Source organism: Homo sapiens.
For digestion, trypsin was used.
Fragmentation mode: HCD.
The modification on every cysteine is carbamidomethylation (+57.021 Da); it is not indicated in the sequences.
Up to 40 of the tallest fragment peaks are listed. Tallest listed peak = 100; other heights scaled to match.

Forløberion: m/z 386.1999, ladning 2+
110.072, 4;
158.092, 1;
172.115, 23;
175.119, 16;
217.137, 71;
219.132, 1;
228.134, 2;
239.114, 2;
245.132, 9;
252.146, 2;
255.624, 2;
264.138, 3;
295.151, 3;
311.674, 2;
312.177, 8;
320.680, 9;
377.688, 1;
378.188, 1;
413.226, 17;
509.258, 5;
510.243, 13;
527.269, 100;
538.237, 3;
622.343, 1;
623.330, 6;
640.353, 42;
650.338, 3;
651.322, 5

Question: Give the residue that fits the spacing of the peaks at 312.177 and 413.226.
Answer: The interval measures 101.049 and matches threonine (T), residue mass 101.048.

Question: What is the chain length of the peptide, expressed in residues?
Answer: 6 residues in total.

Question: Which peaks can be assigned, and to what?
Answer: 110.072 [Imm-H]; 158.092 [y(1)-NH3]; 175.119 [y(1)]; 217.137 [a(2)]; 228.134 [internal-LN]; 239.114 [internal-TH]; 245.132 [b(2)]; 255.624 [y(4)-NH3^2+]; 264.138 [y(4)^2+]; 295.151 [y(2)-NH3]; 311.674 [y(5)-H2O^2+]; 312.177 [y(2)]; 320.680 [y(5)^2+]; 377.688 [p-NH3^2+]; 413.226 [y(3)]; 509.258 [y(4)-H2O]; 510.243 [y(4)-NH3]; 527.269 [y(4)]; 622.343 [y(5)-H2O]; 623.330 [y(5)-NH3]; 640.353 [y(5)]

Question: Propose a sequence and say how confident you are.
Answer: MLNTHR (0.99)